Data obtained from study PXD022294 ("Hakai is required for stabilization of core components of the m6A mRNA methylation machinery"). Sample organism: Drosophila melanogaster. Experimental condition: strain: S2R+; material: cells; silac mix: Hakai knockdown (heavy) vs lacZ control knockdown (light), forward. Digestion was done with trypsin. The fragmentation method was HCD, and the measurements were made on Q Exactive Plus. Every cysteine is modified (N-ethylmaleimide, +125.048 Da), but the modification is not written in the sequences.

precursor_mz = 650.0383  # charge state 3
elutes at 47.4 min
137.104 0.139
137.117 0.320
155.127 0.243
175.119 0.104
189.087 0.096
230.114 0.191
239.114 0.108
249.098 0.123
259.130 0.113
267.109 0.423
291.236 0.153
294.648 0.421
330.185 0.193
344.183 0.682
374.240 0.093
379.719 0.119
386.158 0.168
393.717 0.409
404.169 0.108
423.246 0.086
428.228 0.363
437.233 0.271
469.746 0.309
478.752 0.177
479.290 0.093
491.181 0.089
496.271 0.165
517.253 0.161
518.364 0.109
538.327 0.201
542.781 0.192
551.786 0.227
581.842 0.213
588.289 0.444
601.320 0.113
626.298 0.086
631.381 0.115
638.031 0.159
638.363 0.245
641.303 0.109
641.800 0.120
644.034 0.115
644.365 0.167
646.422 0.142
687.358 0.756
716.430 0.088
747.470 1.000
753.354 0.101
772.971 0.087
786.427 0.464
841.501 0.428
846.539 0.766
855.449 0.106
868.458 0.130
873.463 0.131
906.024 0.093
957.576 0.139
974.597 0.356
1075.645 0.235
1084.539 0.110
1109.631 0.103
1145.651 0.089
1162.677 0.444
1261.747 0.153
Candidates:
1. HEHIAVVSTQVTQNLK[+8.0142]K[+8.0142], probability 99%
Molecular formula: C72[13C]12H142N22[15N]4O26
Mass error: +3.0 ppm
Share of listed intensity explained: 84%
Protein: Protein ROP (Rop, Q07327)
Species: Drosophila melanogaster
Residues whose order the peaks leave open: N14-L15
What each peak is:
137.104 0.139 "?"
137.117 0.320 "y1-H2O"
155.127 0.243 "y1"
175.119 0.104 "?"
189.087 0.096 "internal-ST"
230.114 0.191 "internal-TQ"
239.114 0.108 "a2"
249.098 0.123 "b2-H2O"
259.130 0.113 "b4++"
267.109 0.423 "b2"
291.236 0.153 "y2"
294.648 0.421 "b5++"
330.185 0.193 "?"
344.183 0.682 "b6++"
374.240 0.093 "y6++"
379.719 0.119 "?"
386.158 0.168 "b3-H2O"
393.717 0.409 "b7++"
404.169 0.108 "b3"
423.246 0.086 "?"
428.228 0.363 "b8-H2O++"
437.233 0.271 "b8++"
469.746 0.309 "?"
478.752 0.177 "b9-H2O++"
479.290 0.093 "y8-NH3++"
491.181 0.089 "?"
496.271 0.165 "?"
517.253 0.161 "b4"
518.364 0.109 "y4"
538.327 0.201 "y9++"
542.781 0.192 "b10-H2O++"
551.786 0.227 "b10++"
581.842 0.213 "y10++"
588.289 0.444 "b5"
601.320 0.113 "b11++"
626.298 0.086 "?"
631.381 0.115 "y11++"
638.031 0.159 "?"
638.363 0.245 "?"
641.303 0.109 "?"
641.800 0.120 "?"
644.034 0.115 "p-H2O+++"
644.365 0.167 "p-NH3+++"
646.422 0.142 "y5"
687.358 0.756 "b6"
716.430 0.088 "y13++"
747.470 1.000 "y6"
753.354 0.101 "?"
772.971 0.087 "y14++"
786.427 0.464 "b7"
841.501 0.428 "y15++"
846.539 0.766 "y7"
855.449 0.106 "b8-H2O"
868.458 0.130 "?"
873.463 0.131 "b8"
906.024 0.093 "y16++"
957.576 0.139 "y8-NH3"
974.597 0.356 "y8"
1075.645 0.235 "y9"
1084.539 0.110 "?"
1109.631 0.103 "?"
1145.651 0.089 "y10-NH3"
1162.677 0.444 "y10"
1261.747 0.153 "y11"